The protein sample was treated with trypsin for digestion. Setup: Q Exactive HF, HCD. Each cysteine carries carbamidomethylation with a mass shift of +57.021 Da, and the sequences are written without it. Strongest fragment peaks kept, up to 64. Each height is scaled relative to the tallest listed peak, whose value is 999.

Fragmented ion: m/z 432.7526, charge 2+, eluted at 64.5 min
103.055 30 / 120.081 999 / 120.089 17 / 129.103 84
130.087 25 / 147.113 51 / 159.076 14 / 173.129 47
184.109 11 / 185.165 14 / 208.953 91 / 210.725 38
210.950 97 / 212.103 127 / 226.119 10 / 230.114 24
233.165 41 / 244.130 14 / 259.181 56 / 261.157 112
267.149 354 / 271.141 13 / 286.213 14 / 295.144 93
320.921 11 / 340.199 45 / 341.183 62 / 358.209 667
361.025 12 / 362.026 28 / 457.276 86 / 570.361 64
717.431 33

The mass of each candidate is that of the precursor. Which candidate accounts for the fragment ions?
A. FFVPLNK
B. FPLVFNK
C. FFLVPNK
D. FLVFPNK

C, peptide FFLVPNK. Count the b and y ions that match: 5 for A, 5 for B, 7 for C and 4 for D.

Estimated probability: 99%
Matched peaks: immonium F 120.081, y1-H2O 129.103, y1-NH3 130.087, y1 147.113, internal PN-CO 184.109, internal PN 212.103, y2-NH3 244.130, y2 261.157, a2 267.149, b2 295.144, y3-H2O 340.199, y3-NH3 341.183, y3 358.209, y4 457.276, y5 570.361, y6 717.431